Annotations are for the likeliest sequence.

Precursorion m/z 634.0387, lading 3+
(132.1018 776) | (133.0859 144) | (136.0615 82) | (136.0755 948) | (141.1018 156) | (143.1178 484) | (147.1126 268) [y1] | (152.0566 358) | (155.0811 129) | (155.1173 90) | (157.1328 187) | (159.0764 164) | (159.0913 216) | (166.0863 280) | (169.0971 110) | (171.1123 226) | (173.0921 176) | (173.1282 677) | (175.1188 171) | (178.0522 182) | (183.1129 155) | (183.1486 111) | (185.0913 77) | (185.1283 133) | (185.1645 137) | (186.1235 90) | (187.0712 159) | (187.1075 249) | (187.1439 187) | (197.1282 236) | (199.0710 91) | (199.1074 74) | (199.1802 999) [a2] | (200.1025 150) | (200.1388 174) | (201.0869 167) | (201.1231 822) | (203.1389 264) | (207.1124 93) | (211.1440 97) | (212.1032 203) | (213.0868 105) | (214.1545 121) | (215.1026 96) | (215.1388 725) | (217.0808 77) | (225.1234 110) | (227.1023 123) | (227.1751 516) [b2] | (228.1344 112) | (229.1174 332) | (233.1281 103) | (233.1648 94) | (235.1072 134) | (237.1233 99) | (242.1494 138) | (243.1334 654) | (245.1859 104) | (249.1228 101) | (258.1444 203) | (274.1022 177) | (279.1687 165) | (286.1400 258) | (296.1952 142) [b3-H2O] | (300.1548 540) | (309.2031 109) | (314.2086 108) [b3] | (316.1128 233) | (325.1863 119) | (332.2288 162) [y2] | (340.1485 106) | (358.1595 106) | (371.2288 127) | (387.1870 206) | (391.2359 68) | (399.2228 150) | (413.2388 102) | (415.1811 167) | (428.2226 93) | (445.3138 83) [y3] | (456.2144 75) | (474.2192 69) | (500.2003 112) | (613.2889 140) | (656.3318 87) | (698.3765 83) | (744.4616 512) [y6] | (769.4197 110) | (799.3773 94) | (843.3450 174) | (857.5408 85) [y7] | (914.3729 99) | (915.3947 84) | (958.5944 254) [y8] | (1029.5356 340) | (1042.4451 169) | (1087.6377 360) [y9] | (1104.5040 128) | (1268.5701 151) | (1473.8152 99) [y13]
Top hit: ILSISADIETIGEILK(+57.02)K (prob. 0.50) / ILSISADIETIGEILKK(+57.02) (prob. 0.35)
The site of the modification is ambiguous.
From protein: Heterogeneous nuclear ribonucleoprotein K (Hnrnpk, P61979); Organism: Mus musculus; Observed mass: 1899.094 Da

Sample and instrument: This sample is of Mus musculus origin. Digestion enzyme: trypsin. MS/MS acquired on timsTOF. Processing: isotope clusters collapsed and converted to charge 1; other peaks left as measured.